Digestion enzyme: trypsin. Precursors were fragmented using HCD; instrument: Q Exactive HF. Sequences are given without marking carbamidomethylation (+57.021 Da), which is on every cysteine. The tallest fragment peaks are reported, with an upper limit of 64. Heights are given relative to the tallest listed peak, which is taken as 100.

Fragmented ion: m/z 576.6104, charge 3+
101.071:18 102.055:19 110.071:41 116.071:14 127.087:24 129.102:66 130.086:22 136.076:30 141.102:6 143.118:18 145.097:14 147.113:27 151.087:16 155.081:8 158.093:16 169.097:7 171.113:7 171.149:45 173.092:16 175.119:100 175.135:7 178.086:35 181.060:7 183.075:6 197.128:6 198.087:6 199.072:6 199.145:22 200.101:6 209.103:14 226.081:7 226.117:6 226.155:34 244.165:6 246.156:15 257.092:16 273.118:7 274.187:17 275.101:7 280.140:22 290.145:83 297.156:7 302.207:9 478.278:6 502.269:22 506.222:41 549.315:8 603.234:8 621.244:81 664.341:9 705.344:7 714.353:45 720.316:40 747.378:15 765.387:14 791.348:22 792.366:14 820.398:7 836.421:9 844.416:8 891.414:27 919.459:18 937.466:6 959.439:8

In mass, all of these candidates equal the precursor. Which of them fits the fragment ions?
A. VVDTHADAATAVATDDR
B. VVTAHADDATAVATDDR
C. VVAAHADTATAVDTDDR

C, namely VVAAHADTATAVDTDDR.

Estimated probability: 99%
Peak assignments:
imm(H)	110.071
VA-CO internal	143.118
TA-CO internal	145.097
TA-H2O internal	155.081
y_1-NH3+	158.093
VA internal	171.113
a_2+	171.149
TA internal	173.092
y_1+	175.119
b_2+	199.145
AH internal	209.103
y_2-NH3+	273.118
AAH internal	280.140
y_2+	290.145
b_5+	478.278
y_4+	506.222
b_6+	549.315
y_5-H2O+	603.234
y_5+	621.244
b_7+	664.341
y_6+	720.316
b_8-H2O+	747.378
b_8+	765.387
y_7+	791.348
b_9+	836.421
b_10-H2O+	919.459
b_10+	937.466